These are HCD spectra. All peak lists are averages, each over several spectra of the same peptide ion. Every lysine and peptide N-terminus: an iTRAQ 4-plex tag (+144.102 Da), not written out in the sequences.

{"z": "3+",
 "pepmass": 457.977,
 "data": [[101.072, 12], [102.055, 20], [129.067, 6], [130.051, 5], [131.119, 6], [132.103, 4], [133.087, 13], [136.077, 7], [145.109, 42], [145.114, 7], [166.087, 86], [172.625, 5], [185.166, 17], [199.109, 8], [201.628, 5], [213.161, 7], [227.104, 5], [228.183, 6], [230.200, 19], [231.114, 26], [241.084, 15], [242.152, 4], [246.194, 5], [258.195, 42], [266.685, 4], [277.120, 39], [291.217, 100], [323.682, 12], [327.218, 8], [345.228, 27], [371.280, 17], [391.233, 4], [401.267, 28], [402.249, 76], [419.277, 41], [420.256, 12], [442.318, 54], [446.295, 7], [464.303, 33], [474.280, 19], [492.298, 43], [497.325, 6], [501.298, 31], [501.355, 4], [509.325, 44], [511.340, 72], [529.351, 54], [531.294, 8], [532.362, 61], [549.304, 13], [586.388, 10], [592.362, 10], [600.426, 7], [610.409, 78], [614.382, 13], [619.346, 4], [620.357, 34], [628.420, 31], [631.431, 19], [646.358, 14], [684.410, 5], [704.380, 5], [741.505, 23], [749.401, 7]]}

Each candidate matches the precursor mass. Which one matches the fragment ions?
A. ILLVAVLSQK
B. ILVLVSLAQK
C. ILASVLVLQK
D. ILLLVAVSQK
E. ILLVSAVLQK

ILASVLVLQK, labeled C. Number of matched b and y ions: 4 for A, 4 for B, 11 for C, 4 for D and 8 for E.

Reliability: 0.99
Fragment matches: Imm-Q (101.072), cleaved tag (145.109), VL-CO internal (185.166), y2-NH3++ (201.628), VL internal (213.161), a1 (230.200), LQ internal (242.152), b1 (258.195), y3++ (266.685), y1 (291.217), b2 (371.280), y2-H2O (401.267), y2-NH3 (402.249), y2 (419.277), b3 (442.318), a4 (501.355), b4-H2O (511.340), b4 (529.351), y3 (532.362), a5 (600.426), b5-H2O (610.409), b5 (628.420), y4 (631.431), b6 (741.505)